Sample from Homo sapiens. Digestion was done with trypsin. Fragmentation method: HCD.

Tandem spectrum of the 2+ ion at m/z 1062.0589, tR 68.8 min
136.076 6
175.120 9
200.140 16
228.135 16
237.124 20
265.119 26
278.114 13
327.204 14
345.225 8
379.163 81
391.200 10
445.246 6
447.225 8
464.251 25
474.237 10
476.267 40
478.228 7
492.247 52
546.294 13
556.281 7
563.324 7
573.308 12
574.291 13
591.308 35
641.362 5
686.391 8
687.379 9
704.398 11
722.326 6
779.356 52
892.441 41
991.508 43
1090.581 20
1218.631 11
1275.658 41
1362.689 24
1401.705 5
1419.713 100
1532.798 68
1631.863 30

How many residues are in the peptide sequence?
Peptide length = 20 residues.

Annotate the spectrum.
{"y1 +R": 175.120, "y3 +GL": 345.225, "y4 +M": 476.267, "y7 +GMD": 779.356, "y8 +L": 892.441, "y9 +V": 991.508, "y10 +V": 1090.581, "y11 +Q": 1218.631, "y12 +G": 1275.658, "y13 +S": 1362.689, "y14 +G": 1419.713, "y16 +VL": 1631.863, "b2 +TY": 265.119, "b3 +N": 379.163, "b4 +I": 492.247, "b6 +VL": 704.398, "y14-H2O": 1401.705, "b4-H2O": 474.237, "b5-H2O": 573.308, "b5-NH3": 574.291, "b6-H2O": 686.391, "b6-NH3": 687.379, "a2": 237.124, "a4": 464.251, "internal NI-CO": 200.140, "internal NI": 228.135, "internal YN": 278.114, "internal NIV": 327.204, "internal YNI": 391.200, "Y immonium": 136.076}

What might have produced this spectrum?
TYNIVLGSGQVVLGMDMGLR
Conf.: 99%

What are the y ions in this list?
y1, y3, y4, y7, y8, y9, y10, y11, y12, y13, y14 and y16.

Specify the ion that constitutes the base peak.
The signal at m/z 1419.713 is annotated y14: the last 14 residues (GSGQVVLGMDMGLR), charge 1+.

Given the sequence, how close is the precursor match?
We calculate m/z 1062.0530, so the error is +5.5 ppm.